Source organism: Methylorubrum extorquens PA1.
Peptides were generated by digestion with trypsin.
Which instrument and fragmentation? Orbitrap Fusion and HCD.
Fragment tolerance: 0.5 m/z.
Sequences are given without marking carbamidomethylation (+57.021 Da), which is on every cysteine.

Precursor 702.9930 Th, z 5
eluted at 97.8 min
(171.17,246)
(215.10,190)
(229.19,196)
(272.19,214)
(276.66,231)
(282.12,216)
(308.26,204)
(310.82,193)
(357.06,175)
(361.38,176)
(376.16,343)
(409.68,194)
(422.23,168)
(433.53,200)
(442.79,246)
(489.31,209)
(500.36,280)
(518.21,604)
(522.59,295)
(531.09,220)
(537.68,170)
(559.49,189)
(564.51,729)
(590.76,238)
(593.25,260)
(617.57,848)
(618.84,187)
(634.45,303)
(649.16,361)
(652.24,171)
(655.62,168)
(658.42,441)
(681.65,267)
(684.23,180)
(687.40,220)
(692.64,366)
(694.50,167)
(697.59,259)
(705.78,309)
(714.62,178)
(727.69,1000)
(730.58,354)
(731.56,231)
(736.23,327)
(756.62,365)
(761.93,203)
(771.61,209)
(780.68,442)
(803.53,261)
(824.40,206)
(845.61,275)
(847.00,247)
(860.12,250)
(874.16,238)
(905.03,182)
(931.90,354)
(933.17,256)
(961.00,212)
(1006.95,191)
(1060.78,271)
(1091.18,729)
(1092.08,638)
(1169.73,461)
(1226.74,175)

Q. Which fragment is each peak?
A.
mz,ion
422.23,y4
559.49,y5 +H
658.42,y6 +V
771.61,y7 +I
564.51,y11^2
1006.95,y18^2
727.69,y20^3 +PA
756.62,y21^3 +S
1169.73,y22^2 +A
308.26,b3 +HGL
518.21,b5 +PL
617.57,b6 +V
730.58,b7 +I
845.61,b8 +D
1060.78,b10 +NT
531.09,b10^2
500.36,b5-H2O or y9^2

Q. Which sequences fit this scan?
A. HGLPLVIDNTLASPALIRPIEYGADIIVHSTSK
Match confidence: confident, 99%

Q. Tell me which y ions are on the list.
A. y4, y5, y6, y7, y11, y18, y20, y21 and y22.

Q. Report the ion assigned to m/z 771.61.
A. The peak at m/z 771.61 belongs to y7, i.e. the last 7 residues (IVHSTSK), charge 1+.

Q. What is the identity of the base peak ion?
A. The peak at m/z 727.69 comes from y20^3, that is, the last 20 residues (PALIRPIEYGADIIVHSTSK), charge 3+.